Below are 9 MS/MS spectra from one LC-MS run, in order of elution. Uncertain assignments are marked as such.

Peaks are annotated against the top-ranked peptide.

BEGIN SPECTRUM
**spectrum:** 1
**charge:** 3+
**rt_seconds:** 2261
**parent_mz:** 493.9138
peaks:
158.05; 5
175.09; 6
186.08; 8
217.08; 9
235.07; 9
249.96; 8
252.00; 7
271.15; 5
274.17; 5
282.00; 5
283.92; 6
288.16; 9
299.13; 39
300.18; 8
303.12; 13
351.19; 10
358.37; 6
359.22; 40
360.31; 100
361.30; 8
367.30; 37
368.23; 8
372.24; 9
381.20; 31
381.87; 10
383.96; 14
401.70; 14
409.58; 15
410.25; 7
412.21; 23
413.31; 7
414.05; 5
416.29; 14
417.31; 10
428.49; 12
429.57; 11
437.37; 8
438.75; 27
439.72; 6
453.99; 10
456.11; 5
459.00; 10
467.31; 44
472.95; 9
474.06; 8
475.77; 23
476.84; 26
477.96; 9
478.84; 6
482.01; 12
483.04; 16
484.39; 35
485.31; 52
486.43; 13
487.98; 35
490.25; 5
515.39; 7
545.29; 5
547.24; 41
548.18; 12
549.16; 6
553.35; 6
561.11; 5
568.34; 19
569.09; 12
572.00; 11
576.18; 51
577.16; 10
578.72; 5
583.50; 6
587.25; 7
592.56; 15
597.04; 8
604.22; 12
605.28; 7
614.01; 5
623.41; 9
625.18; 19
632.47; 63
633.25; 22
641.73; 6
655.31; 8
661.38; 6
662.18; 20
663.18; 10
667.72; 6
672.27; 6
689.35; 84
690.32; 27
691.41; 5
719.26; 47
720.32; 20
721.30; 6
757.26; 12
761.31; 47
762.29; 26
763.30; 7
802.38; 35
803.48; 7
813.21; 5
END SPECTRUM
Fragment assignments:
y(1)-NH3 158.05
y(1) 175.09
b(2) 217.08
y(2)-NH3 271.15
y(2) 288.16
b(5)^2+ or y(6)^2+ 303.12
y(3) 359.22
y(7)^2+ 360.31
b(7)-H2O^2+ 372.24
b(7)^2+ 381.20
y(8)^2+ 409.58
b(9)^2+ 467.31
p-H2O^3+ 487.98
y(4) 490.25
y(5) 547.24
y(5) isotope 548.18
y(11)^2+ 568.34
y(6) 604.22
y(12)^2+ 632.47
b(6) 662.18
b(6) isotope 663.18
y(7) 719.26
y(7) isotope 720.32
b(7) 761.31
b(7) isotope 762.29
Sequence: TDKPYGVN[Deamidated]GGMALR
Assignment confidence: very high, 98%
Other contenders: none in contention

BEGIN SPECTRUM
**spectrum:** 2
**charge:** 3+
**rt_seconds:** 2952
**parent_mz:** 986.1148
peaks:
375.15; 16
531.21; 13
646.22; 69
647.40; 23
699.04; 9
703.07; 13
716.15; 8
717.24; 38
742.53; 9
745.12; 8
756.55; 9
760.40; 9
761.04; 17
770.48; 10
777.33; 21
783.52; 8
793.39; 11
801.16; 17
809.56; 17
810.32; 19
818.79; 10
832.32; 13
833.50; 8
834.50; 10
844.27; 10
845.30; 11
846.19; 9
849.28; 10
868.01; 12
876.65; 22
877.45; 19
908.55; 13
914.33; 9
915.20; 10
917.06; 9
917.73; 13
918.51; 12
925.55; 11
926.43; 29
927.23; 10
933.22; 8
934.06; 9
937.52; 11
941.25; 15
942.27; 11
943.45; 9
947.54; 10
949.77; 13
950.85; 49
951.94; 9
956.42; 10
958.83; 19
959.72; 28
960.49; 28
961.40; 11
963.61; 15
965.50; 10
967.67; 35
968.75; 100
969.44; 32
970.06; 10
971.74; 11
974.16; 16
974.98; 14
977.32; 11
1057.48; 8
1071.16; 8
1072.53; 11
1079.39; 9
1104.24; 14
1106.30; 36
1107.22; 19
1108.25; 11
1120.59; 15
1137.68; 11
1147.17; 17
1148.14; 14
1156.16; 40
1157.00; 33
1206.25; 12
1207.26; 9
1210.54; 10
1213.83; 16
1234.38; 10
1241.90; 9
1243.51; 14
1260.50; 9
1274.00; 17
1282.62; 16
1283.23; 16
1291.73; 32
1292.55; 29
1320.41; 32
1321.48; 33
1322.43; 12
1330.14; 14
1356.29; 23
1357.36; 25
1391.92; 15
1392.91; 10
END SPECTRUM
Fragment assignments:
y(3) 375.15
y(5) 531.21
y(6) 646.22
y(6) isotope 647.40
y(7) 717.24
b(15)^2+ 818.79
b(7) 844.27
y(10) 1106.30
y(10) isotope 1107.22
b(20)^2+ 1120.59
b(21)^2+ 1156.16
b(23)^2+ 1241.90
b(24)^2+ 1291.73
y(12) 1320.41
y(12) isotope 1321.48
b(25)^2+ 1356.29
Sequence: WLATDKEPYSTSASVDVDC[Carbamidomethyl]NAN[Deamidated]GVEAR
Assignment confidence: very high, 98%
Other contenders: none in contention

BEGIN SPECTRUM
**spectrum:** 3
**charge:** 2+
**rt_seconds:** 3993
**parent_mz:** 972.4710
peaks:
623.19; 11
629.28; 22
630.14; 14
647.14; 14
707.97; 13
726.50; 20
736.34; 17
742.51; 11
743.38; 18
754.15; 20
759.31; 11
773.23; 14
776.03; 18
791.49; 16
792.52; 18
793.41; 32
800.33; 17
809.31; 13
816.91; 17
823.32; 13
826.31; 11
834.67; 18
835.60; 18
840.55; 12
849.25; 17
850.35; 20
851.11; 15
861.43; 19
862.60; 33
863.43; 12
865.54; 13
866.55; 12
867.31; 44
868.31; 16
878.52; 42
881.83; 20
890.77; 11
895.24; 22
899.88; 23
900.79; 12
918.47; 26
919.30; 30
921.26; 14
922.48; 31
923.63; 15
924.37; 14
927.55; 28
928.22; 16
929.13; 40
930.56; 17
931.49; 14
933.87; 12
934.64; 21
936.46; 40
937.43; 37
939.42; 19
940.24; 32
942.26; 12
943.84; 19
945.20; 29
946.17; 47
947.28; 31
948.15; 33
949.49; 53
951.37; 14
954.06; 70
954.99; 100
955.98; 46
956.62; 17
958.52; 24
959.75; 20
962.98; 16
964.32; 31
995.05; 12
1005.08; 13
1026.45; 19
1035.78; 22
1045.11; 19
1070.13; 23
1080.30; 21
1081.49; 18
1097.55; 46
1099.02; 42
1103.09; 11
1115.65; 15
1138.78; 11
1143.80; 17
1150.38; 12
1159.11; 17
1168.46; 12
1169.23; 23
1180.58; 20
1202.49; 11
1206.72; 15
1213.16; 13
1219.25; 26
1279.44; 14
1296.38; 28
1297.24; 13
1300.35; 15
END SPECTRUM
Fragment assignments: none
Sequence: not identified

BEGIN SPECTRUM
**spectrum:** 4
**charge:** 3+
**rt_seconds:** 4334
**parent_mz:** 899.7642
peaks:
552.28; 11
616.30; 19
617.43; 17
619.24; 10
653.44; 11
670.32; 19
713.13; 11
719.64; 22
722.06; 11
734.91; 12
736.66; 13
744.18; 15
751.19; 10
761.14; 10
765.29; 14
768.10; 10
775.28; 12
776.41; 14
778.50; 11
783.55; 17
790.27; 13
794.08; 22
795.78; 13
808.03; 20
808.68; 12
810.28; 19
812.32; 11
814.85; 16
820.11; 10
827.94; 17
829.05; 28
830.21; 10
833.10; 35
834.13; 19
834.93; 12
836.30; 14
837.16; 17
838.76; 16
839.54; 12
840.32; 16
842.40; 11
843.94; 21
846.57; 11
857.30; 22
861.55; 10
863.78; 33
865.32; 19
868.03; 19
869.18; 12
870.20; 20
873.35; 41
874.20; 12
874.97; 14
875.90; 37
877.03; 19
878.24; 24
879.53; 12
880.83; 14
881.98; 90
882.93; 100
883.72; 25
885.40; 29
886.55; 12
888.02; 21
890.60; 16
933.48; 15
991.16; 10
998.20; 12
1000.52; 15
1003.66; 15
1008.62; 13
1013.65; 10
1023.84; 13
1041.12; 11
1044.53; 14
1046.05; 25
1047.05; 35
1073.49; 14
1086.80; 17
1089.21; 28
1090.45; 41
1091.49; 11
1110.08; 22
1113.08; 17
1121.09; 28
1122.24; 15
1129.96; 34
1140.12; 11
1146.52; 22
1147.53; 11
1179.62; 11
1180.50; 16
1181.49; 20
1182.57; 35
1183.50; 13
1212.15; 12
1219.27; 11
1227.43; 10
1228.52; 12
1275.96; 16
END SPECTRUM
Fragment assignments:
y(4) 552.28
y(5) 653.44
b(20)^2+ 1129.96
y(20)^2+ 1219.27
y(10) 1227.43
Sequence: DGSPIIFHDNFILSEENDTIYEK at M+1
Assignment confidence: low, 45%
Other contenders: none in contention

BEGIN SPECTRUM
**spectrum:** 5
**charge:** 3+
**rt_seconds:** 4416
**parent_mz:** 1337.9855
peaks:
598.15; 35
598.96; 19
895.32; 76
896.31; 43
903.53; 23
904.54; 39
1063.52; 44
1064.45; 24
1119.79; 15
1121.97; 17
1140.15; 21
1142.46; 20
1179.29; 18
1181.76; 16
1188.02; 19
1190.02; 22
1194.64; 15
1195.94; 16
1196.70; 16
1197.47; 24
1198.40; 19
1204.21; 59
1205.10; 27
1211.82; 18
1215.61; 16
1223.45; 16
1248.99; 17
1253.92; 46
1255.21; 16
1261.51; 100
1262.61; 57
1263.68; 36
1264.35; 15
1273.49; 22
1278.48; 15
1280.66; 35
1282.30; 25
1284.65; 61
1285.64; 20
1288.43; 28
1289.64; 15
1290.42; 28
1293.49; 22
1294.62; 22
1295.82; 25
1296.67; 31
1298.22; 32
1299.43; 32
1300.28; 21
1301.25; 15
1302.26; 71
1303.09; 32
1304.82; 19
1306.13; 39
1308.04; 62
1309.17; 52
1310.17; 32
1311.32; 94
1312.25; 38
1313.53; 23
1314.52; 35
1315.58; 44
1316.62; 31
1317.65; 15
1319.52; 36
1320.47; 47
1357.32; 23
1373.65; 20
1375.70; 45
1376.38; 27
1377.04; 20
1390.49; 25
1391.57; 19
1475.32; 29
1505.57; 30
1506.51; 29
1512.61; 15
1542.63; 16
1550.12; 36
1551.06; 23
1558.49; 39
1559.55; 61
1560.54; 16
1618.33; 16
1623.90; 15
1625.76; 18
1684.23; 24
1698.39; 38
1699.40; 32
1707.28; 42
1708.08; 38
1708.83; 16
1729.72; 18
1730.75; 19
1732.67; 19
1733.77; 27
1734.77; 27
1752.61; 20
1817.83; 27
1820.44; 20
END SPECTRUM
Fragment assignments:
y(5) 598.15
y(5) isotope 598.96
y(8) 895.32
y(8) isotope 896.31
y(10) 1063.52
y(10) isotope 1064.45
b(21)^2+ 1140.15
b(22)-H2O^2+ 1188.02
y(22)^2+ 1194.64
b(11) 1197.47
b(11) isotope 1198.40
b(23)^2+ 1253.92
y(12) 1261.51
y(12) isotope 1262.61
b(24)^2+ 1311.32
y(25)^2+ 1357.32
y(13)-NH3 1373.65
b(25)^2+ 1375.70
y(13) 1390.49
y(13) isotope 1391.57
y(14) 1505.57
y(14) isotope 1506.51
b(29)^2+ 1558.49
b(32)^2+ 1707.28
y(16) 1732.67
b(16)-H2O or y(33)^2+ 1733.77
b(34)^2+ 1820.44
Sequence: MEVWTPSHAGTTPDIQGIEDLNLN[Deamidated]EPTPAPSLPEPQK at M+1
Assignment confidence: moderate, 65%
Other contenders: MEVWTPSHAGTTPDIQGIEDLN[Deamidated]LNEPTPAPSLPEPQK at M+1 (very low, 20%)

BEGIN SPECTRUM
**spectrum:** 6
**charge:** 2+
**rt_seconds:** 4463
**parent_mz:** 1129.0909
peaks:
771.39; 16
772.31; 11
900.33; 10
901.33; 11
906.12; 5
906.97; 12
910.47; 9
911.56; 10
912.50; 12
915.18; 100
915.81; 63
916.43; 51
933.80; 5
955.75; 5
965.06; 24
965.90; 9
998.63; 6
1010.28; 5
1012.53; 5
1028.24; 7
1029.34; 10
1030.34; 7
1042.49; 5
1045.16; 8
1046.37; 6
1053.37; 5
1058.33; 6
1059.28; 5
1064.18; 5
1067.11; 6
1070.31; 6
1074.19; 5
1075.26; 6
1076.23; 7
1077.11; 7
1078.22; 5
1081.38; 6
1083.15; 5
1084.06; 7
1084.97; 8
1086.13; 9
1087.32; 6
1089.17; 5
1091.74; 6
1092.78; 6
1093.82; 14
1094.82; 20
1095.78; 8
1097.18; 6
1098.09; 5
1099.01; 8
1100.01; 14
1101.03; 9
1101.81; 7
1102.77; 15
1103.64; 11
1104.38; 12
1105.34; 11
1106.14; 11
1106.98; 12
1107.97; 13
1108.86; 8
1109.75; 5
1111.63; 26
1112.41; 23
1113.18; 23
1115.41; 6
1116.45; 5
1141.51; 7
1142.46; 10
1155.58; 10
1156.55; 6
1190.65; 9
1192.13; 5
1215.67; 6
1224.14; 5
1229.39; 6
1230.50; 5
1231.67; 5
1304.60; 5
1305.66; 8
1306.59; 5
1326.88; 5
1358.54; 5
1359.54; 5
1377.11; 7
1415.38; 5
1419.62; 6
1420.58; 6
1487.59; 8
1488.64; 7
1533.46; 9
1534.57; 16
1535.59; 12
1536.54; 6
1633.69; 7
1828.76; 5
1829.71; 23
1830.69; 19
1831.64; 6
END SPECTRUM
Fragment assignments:
y(7) 771.39
y(8) 900.33
y(16)^2+ 915.18
y(10) 1141.51
y(11) 1304.60
y(12) 1419.62
y(12) isotope 1420.58
Sequence: DTIVPVVNN[Deamidated]YLQEPTDLVAR
Assignment confidence: very low, 30%
Other contenders: DTIVPVVNNYLQ[Deamidated]EPTDLVAR (very low, 25%); DTIVPVVN[Deamidated]NYLQEPTDLVAR (very low, 10%)
Too few site-determining ions to place the modification firmly.

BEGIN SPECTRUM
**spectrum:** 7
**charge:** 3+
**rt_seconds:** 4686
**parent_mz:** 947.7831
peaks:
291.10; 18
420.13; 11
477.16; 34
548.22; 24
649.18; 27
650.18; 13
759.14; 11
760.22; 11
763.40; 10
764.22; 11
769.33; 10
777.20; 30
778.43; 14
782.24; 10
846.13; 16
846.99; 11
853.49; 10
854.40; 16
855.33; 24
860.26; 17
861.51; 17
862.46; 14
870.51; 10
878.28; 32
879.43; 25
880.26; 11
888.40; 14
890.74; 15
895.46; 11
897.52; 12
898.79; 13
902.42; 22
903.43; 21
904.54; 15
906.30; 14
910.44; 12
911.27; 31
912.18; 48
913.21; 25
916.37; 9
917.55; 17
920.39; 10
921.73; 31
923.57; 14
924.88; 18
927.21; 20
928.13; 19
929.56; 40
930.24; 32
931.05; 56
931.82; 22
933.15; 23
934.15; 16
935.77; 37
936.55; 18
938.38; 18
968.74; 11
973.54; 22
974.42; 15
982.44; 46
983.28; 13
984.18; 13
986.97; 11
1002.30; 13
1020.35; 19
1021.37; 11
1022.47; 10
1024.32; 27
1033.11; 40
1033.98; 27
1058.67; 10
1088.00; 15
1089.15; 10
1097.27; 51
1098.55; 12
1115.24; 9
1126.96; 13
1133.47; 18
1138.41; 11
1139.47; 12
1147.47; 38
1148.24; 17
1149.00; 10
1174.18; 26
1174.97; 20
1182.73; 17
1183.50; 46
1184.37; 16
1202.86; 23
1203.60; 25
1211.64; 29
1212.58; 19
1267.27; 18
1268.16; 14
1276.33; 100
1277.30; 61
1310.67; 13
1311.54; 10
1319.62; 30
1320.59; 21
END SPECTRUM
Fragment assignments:
y(3) 291.10
y(4) 420.13
y(5) 477.16
y(6) 548.22
y(7) 649.18
y(7) isotope 650.18
y(8) 777.20
y(9) 878.28
b(17)^2+ 911.27
b(19)^2+ 982.44
y(11) 1020.35
y(11) isotope 1021.37
b(20)^2+ 1033.11
b(21)^2+ 1097.27
y(12) 1133.47
b(22)^2+ 1147.47
b(24)^2+ or y(25)-H2O^2+ 1211.64
b(25)^2+ 1276.33
b(26)^2+ 1319.62
Sequence: TYHGN[Deamidated]GINFGDGFVEVLAATQTAGESGK
Assignment confidence: low, 60%
Other contenders: TYHGNGIN[Deamidated]FGDGFVEVLAATQTAGESGK (very low, 10%)
Too few site-determining ions to place the modification firmly.

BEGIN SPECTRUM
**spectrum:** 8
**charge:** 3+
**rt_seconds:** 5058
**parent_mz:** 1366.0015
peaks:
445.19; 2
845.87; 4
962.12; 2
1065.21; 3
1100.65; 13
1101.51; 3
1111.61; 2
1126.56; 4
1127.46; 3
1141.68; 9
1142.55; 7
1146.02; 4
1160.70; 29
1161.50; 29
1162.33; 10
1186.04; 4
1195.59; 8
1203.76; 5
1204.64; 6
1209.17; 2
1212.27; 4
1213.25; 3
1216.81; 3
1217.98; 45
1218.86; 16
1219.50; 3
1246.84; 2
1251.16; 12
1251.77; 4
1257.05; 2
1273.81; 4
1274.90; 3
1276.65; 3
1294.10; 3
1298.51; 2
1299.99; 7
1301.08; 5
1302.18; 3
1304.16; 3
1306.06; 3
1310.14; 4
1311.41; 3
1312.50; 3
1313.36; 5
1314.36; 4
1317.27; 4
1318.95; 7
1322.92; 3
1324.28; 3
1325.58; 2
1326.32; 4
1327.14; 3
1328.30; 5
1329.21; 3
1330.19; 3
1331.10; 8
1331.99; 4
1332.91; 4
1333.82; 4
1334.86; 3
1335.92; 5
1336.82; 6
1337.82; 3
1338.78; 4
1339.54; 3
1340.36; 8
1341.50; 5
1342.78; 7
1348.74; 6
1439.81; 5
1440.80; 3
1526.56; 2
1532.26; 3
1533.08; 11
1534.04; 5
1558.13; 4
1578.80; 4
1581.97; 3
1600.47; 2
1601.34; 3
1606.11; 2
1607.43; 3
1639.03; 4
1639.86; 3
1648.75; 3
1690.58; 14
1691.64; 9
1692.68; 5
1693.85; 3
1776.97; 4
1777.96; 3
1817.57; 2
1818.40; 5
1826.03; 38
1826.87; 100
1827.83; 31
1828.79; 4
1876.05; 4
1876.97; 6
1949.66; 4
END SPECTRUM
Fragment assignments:
b(4) 445.19
y(33)-NH3^3+ or y(33)-H2O^3+ 1141.68
y(23)^2+ 1160.70
y(35)^3+ 1217.98
y(25)^2+ 1273.81
y(30)^2+ 1532.26
y(31)^2+ 1581.97
y(32)^2+ 1639.03
y(35)^2+ 1826.03
Sequence: VVFVPNYNVSVAEMLIPGSELSQHISTAGMEASGTSNMK at M+1
Assignment confidence: low, 55%
Other contenders: VVFVPNYNVSVAEMLIPGSELSQHISTAGMEASGTSN[Deamidated]MK (very low, 15%)

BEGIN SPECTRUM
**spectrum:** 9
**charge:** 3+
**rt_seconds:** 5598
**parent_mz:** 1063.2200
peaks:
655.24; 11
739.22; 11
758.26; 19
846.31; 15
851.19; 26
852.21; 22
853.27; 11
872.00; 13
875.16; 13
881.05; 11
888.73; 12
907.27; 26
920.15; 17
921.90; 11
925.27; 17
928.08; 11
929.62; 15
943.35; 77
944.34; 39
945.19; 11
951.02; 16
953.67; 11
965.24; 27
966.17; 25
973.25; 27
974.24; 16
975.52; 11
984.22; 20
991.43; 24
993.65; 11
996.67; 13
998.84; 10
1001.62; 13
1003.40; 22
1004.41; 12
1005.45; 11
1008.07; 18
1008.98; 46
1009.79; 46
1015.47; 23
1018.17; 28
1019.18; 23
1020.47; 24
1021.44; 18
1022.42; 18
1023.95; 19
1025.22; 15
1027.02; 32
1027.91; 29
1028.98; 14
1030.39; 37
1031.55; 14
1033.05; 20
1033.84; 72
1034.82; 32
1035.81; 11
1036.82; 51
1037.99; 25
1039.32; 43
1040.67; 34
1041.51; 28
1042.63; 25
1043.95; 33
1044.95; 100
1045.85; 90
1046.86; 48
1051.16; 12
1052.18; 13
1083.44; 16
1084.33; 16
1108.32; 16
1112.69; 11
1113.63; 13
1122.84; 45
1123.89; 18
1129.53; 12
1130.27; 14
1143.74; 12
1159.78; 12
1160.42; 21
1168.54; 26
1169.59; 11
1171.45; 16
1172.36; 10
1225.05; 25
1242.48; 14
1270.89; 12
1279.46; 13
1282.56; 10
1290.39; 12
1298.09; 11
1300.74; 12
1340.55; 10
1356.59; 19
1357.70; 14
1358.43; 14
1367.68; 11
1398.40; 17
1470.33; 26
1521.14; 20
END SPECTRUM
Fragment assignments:
y(8) 846.31
y(9) 943.35
y(9) isotope 944.34
b(19)^2+ 973.25
b(20)^2+ 1008.98
y(20)^2+ 1020.47
b(22)^2+ 1122.84
b(11)-H2O 1129.53
y(11) or b(23)^2+ 1171.45
y(12) 1242.48
y(13) or b(27)^2+ 1356.59
b(29)^2+ 1470.33
Sequence: FQPESGLTLSSDGILATLNADLPAEGLDLTK at M+1
Assignment confidence: low, 45%
Other contenders: FQPESGLTLSSDGILATLN[Deamidated]ADLPAEGLDLTK (very low, 15%); FILDVAWQVVSGEESKEVEIQNQRDLR (very low, 5%)

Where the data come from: Peptides were generated by digestion with trypsin. Note that fragmentation was by CID. The fragment scans are low resolution (about ±0.5 m/z).